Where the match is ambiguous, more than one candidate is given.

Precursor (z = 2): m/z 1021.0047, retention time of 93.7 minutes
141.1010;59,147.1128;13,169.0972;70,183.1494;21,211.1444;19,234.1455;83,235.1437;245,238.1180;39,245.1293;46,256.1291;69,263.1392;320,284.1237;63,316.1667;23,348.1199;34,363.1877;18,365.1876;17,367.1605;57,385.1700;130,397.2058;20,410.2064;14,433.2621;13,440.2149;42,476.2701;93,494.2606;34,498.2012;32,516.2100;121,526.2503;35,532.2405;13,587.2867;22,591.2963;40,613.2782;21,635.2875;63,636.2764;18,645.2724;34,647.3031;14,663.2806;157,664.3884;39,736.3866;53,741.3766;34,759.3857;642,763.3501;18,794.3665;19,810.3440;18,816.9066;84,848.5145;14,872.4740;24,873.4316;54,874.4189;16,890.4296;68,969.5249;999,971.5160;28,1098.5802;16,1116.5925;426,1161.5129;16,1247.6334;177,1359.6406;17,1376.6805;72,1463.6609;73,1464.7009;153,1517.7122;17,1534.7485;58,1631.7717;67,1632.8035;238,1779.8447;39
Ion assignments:
147.1128: y1 +K
234.1455: y2 +S
363.1877: y3 +E
476.2701: y4 +L
591.2963: y5 +D
759.3857: y7 +PA
872.4740: y8 +L
969.5249: y9 +P
1116.5925: y10 +F
1247.6334: y11 +M
1376.6805: y12 +E
1534.7485: y14 +AS
263.1392: b2 +VY
410.2064: b3 +F
794.3665: b7
741.3766: y7-H2O
1098.5802: y10-H2O
1359.6406: y12-NH3
1517.7122: y14-NH3
245.1293: b2-H2O
235.1437: a2
141.1010: int(PA-CO)
169.0972: int(PA)
183.1494: int(PL-CO)
211.1444: int(PL)
238.1180: int(PAS-H2O)
256.1291: int(PAS)
284.1237: int(PAD)
316.1667: int(FPA)
348.1199: int(SEM)
385.1700: int(PASE)
397.2058: int(LPAD)
494.2606: int(PLPAD)
516.2100: int(PASEM)
526.2503: int(PADLE)
613.2782: int(PADLES)
663.2806: int(PASEMF)
Likeliest peptide: VYFPASEMFPLPADLESK (confidence 0.99)
Molecular formula: C96H141N19O28S
Monoisotopic mass: 2039.9914 Da
Precursor mass error: +1.7 ppm
Matched intensity: 77%
Backbone bonds with an ion: 14 of 17
From protein: CENP-V/GFA domain-containing protein (SMACR_01049, A0A8S8ZWY5)
Location: 49-66
Species: Sordaria macrospora
Neutral mass: 2039.995 Da
Termini: one end was not made by the enzyme

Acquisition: The sample was taken from Sordaria macrospora. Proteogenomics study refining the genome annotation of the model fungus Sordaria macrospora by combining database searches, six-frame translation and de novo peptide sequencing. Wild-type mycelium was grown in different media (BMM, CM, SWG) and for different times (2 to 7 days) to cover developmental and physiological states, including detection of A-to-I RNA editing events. Conditions of this sample: strain: R19027 (wild type); genotype: wild type; genome: PRJNA391581; material: mycelium; time: 7 days; medium: BMM liquid medium; method: trypsin digestion, pH 8. Digestion: trypsin.